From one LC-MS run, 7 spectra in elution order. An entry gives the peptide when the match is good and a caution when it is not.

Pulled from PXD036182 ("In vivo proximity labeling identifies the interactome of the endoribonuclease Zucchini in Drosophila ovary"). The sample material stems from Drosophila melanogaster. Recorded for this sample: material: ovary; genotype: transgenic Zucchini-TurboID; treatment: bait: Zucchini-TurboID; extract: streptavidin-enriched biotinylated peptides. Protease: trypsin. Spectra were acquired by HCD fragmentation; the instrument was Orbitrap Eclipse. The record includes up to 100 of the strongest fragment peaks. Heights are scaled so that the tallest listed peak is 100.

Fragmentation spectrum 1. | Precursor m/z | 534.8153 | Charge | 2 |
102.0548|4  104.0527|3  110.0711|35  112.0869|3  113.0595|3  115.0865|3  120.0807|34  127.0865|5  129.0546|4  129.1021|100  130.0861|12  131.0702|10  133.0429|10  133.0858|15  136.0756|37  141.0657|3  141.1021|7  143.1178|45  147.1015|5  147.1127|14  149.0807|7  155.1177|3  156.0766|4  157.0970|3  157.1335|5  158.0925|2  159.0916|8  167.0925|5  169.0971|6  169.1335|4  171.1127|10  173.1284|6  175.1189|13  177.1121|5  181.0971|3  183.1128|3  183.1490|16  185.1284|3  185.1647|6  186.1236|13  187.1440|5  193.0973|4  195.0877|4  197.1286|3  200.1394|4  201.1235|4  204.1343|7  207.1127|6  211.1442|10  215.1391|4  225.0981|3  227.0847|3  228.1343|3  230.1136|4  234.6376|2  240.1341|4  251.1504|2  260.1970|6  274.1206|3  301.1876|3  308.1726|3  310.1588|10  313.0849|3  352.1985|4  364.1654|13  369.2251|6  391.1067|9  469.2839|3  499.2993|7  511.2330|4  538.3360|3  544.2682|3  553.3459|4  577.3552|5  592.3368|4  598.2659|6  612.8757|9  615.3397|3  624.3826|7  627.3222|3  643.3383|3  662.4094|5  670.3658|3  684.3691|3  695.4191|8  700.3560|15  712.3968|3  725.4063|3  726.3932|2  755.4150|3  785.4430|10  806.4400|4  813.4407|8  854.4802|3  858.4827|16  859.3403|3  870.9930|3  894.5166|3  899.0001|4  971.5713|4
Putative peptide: PLYAAALPPR, probability 85%
Mods: none
Error: +3.1 ppm
Share of listed intensity explained: 17%
Bonds covered: 7 of 9
Neutral mass: 1067.616 Da
Fragment annotation: [(112.09, "immonium R-NH3"), (136.08, "immonium Y"), (158.09, "y1-NH3"), (175.12, "y1"), (183.15, "a2"), (211.14, "b2"), (352.20, "y3-NH3"), (369.23, "y3"), (553.35, "y5"), (624.38, "y6"), (695.42, "y7"), (858.48, "y8"), (894.52, "b9"), (971.57, "y9")]

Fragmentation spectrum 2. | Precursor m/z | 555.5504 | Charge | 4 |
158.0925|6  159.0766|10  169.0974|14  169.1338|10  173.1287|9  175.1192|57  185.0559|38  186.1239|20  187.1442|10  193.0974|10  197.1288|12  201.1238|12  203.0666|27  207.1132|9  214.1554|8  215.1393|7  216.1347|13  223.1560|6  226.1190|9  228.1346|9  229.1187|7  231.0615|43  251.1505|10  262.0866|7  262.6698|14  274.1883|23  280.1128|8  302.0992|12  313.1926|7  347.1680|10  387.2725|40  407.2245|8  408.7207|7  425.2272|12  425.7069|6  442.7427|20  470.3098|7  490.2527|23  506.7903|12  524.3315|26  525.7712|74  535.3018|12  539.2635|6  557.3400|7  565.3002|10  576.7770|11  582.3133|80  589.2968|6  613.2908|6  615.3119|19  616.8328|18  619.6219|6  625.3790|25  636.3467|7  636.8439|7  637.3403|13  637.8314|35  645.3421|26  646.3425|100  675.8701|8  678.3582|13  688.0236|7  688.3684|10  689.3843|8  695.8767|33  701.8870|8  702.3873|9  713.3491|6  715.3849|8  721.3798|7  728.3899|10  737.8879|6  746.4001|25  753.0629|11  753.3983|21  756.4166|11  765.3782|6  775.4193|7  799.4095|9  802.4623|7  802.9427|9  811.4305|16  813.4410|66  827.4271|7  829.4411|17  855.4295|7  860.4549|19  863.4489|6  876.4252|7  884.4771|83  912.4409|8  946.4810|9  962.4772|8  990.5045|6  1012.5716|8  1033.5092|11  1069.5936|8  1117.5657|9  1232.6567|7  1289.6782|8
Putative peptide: LSNK(cam)DITVQIAYARIEGDR, probability 55%; or (cam)-LSNKDITVQIAYARIEGDR, probability 10%
Too few site-determining ions to place the modification firmly.
Neutral mass: 2218.172 Da
Fragment annotation for the first candidate: [(158.09, "y1-NH3"), (173.13, "a2"), (175.12, "y1"), (201.12, "b2"), (302.10, "int. EGD"), (347.17, "y3"), (408.72, "y7++"), (490.25, "y8++"), (525.77, "y9++"), (582.31, "y10++"), (589.30, "y5"), (615.31, "b5"), (637.34, "y11-H2O++"), (637.83, "y11-NH3++"), (646.34, "y11++"), (695.88, "y12++"), (702.39, "b12++"), (728.39, "b6"), (746.40, "y13++"), (799.41, "y7-NH3"), (802.94, "y14++"), (811.43, "b7-H2O"), (829.44, "b7"), (860.45, "y15++"), (962.48, "y8-NH3"), (1033.51, "y9-NH3")]

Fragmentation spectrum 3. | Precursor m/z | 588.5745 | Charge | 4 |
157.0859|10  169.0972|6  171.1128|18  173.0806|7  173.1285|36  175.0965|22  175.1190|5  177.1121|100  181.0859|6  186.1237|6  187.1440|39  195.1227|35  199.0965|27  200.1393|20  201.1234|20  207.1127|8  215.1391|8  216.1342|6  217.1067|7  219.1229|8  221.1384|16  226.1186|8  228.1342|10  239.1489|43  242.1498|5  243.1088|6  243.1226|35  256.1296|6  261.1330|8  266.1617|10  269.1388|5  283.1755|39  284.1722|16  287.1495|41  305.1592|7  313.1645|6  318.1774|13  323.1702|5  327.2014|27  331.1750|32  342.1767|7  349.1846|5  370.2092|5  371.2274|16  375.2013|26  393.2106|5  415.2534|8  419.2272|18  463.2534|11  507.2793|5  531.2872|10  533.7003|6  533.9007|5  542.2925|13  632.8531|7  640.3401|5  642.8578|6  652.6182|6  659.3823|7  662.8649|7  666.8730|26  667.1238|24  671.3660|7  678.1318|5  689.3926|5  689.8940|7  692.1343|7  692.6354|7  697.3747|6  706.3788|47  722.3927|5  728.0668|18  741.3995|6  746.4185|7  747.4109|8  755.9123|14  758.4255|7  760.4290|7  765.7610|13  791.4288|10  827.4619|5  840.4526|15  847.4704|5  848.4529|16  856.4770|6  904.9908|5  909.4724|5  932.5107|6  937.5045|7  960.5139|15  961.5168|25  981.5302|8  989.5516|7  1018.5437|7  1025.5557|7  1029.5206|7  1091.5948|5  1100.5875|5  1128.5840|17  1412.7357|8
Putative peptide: TVVNQLNAVSTEERAIELVHK with an M+1 precursor, probability 90%
Mods: none
Share of listed intensity explained: 18%
Bonds covered: 8 of 20
Neutral mass: 2350.269 Da (M+1 peak)
Fragment annotation: [(173.13, "a2"), (201.12, "b2"), (266.16, "y2-H2O"), (284.17, "y2"), (542.29, "b5"), (662.86, "y11++"), (697.37, "y12-H2O++"), (706.38, "y12++"), (747.41, "y13-NH3++"), (755.91, "y13++"), (791.43, "y14++"), (840.45, "b8"), (848.45, "y15++"), (904.99, "y16++"), (960.51, "y17-NH3++"), (1025.56, "b19-NH3++")]

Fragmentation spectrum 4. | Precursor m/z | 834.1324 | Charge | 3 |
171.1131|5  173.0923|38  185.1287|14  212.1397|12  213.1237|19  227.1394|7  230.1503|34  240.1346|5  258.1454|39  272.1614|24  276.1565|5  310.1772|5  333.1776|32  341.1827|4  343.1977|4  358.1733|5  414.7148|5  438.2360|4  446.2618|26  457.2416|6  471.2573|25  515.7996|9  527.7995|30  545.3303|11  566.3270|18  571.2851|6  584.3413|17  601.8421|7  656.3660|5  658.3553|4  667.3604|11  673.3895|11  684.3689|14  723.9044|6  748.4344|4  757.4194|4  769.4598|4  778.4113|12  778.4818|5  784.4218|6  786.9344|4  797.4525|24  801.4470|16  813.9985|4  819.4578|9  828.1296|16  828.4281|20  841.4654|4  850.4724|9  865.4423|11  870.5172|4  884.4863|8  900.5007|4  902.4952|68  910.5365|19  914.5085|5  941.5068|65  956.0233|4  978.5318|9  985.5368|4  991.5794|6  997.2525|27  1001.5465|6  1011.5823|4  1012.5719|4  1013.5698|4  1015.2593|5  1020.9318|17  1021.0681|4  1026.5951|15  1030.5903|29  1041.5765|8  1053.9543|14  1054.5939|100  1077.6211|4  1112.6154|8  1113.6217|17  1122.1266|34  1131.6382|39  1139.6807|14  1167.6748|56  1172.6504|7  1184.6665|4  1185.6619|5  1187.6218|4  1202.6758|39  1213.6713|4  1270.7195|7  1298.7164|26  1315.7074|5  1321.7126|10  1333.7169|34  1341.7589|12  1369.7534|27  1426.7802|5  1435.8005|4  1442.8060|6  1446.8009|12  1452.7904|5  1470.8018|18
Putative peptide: (cam)-VTPSRTEIIIMATKTQQVLGEK, probability 65%
Neutral mass: 2499.375 Da
Fragment annotation: [(171.11, "int. LG"), (173.09, "int. AT"), (230.15, "a2"), (240.13, "b2-H2O"), (258.15, "b2"), (276.16, "y2"), (333.18, "y3"), (358.17, "int. TQQ"), (414.71, "b7++"), (446.26, "y4"), (457.24, "int. TQQV"), (471.26, "b8++"), (515.80, "y9++"), (527.80, "b9++"), (545.33, "y5"), (566.33, "y10++"), (571.29, "int. PSRTE"), (584.34, "b10++"), (601.84, "y11++"), (656.37, "y6-NH3"), (658.36, "y12-H2O++"), (667.36, "y12++"), (673.39, "y6"), (684.37, "int. PSRTEI"), (723.90, "y13++"), (784.42, "y7-NH3"), (801.45, "y7"), (828.13, "prec-H2O+++"), (828.43, "b7"), (841.47, "b15-H2O++"), (850.47, "b15++"), (884.49, "y8-H2O"), (902.50, "y8"), (914.51, "b16++"), (941.51, "b8"), (978.53, "b17++"), (1012.57, "y9-H2O"), (1013.57, "y9-NH3"), (1026.60, "a9"), (1030.59, "y9"), (1054.59, "b9"), (1113.62, "y10-H2O"), (1122.13, "y20++"), (1131.64, "y10"), (1139.68, "a10"), (1167.67, "b10"), (1172.65, "y21++"), (1184.67, "y11-H2O"), (1185.66, "y11-H2O 13C"), (1202.68, "y11"), (1270.72, "a11"), (1298.72, "b11"), (1315.71, "y12-H2O"), (1333.72, "y12"), (1341.76, "a12"), (1369.75, "b12"), (1442.81, "a13"), (1446.80, "y13"), (1452.79, "b13-H2O"), (1470.80, "b13")]

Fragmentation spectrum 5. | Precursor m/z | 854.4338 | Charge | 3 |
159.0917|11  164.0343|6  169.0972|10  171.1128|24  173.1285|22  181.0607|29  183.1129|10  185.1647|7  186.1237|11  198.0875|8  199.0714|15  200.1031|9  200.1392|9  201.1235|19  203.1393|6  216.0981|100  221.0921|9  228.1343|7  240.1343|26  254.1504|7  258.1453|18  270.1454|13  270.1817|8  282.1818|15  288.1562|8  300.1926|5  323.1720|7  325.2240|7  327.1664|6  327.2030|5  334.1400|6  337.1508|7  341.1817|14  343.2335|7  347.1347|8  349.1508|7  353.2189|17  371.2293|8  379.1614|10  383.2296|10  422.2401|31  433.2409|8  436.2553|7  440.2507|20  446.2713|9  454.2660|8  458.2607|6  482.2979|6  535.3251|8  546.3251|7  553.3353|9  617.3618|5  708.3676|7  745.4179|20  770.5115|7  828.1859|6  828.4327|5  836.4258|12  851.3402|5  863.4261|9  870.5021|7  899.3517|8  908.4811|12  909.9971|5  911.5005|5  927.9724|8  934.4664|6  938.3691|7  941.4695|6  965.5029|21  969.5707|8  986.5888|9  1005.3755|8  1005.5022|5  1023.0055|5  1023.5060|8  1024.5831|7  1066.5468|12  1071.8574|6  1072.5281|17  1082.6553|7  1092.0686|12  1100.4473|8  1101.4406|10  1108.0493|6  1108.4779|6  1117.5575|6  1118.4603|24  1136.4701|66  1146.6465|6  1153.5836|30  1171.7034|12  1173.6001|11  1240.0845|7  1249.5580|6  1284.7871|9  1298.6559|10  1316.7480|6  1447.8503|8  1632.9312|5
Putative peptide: SQYGGSYGENAYLK(cam)TDAKLGVVAI, probability 40%
Neutral mass: 2560.280 Da
Fragment annotation: [(198.09, "b2-H2O"), (199.07, "b2-NH3"), (203.14, "y2"), (216.10, "b2"), (379.16, "b3"), (770.51, "y8"), (910.00, "y17++"), (986.59, "y10"), (1092.07, "y21++"), (1171.70, "y11"), (1173.60, "y22++"), (1284.79, "y12"), (1447.85, "y13"), (1632.93, "y15")]

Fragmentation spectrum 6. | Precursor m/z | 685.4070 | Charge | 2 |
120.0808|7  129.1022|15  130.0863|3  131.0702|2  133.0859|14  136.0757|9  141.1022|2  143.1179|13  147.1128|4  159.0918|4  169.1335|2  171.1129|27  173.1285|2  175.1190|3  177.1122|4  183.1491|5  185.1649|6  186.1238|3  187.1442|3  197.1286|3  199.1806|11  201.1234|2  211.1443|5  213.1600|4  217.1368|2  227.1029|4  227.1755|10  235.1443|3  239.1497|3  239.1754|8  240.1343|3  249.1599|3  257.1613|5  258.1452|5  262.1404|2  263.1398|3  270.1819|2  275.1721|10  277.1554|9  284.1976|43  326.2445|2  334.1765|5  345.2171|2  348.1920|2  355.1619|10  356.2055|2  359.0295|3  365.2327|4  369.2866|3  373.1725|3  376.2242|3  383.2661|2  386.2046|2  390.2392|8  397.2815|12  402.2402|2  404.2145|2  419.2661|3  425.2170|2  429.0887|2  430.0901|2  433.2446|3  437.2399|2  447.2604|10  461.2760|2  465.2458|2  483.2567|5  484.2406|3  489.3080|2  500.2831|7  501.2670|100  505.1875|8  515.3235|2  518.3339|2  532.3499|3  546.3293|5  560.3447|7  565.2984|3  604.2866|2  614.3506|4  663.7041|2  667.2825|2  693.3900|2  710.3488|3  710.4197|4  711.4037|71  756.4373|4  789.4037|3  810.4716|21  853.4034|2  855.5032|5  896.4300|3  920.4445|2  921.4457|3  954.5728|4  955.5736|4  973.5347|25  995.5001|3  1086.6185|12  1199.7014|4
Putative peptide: AVIIYVPIPQ(deam)QK, probability 98%
Mods: deamidation on Q10
Error: -1.6 ppm
Share of listed intensity explained: 74%
Bonds covered: 10 of 11
Neutral mass: 1368.799 Da
Fragment annotation: [(129.10, "y1-H2O"), (130.09, "y1-NH3"), (136.08, "immonium Y"), (143.12, "a2"), (147.11, "y1"), (169.13, "int. VP-CO"), (171.11, "b2"), (183.15, "int. PI-CO"), (185.16, "int. VI-CO"), (197.13, "int. VP"), (199.18, "int. II-CO"), (211.14, "int. PI"), (213.16, "int. VI"), (227.10, "int. PQ(deam)"), (227.18, "int. II"), (235.14, "int. YV-CO"), (249.16, "int. IY-CO"), (257.16, "y2-H2O"), (258.15, "y2-NH3"), (263.14, "int. YV"), (275.17, "y2"), (277.16, "int. IY"), (284.20, "b3"), (326.24, "int. VII"), (355.16, "int. PQ(deam)Q"), (356.21, "y6++"), (369.29, "a4"), (376.22, "int. IYV"), (386.20, "y3-H2O"), (390.24, "int. IIY"), (397.28, "b4"), (404.21, "y3"), (437.24, "int. PIPQ(deam)"), (483.26, "y4-H2O"), (484.24, "y4-NH3"), (489.31, "int. VIIY"), (501.27, "y4"), (532.35, "a5"), (560.34, "b5"), (565.30, "int. PIPQ(deam)Q"), (614.35, "y5"), (711.40, "y6"), (810.47, "y7"), (973.53, "y8"), (1086.62, "y9"), (1199.70, "y10")]

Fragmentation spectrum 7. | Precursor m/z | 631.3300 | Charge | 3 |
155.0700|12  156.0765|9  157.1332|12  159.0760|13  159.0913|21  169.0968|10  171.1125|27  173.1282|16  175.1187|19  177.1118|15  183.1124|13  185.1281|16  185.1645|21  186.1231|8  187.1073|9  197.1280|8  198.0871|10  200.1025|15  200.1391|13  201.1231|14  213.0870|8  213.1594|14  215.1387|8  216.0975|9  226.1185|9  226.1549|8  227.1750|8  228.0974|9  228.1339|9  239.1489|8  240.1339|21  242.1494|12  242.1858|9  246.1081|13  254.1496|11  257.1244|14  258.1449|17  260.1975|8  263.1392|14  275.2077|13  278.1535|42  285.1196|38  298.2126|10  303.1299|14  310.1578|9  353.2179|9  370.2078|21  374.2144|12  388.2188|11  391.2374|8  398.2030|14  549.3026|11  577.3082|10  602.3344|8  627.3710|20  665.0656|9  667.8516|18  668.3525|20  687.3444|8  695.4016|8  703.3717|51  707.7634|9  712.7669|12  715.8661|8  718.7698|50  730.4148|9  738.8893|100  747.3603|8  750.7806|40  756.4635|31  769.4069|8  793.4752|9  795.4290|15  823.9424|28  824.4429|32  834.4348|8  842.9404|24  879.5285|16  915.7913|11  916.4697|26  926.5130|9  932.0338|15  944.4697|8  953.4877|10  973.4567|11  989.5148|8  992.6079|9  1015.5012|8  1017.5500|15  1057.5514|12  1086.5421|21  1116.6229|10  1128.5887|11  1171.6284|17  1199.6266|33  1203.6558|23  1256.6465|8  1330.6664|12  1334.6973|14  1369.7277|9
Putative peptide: SGTGIAAMSVMRPELIMK, probability 90%
Mods: none
Error: -2.5 ppm
Share of listed intensity explained: 34%
Bonds covered: 11 of 17
Neutral mass: 1890.968 Da
Fragment annotation: [(198.09, "int. GTG-H2O"), (216.10, "int. GTG"), (228.10, "b3-H2O"), (242.15, "int. GIA"), (246.11, "b3"), (278.15, "y2"), (285.12, "b4-H2O"), (303.13, "b4"), (374.21, "y3-NH3"), (391.24, "y3"), (398.20, "b5-H2O"), (602.33, "y10++"), (667.85, "y11++"), (668.35, "y11++ 13C"), (703.37, "y12++"), (730.41, "y6"), (738.89, "y13++"), (795.43, "y14++"), (823.94, "y15++"), (824.44, "y15++ 13C"), (1017.55, "y8"), (1116.62, "y9"), (1203.66, "y10"), (1334.70, "y11")]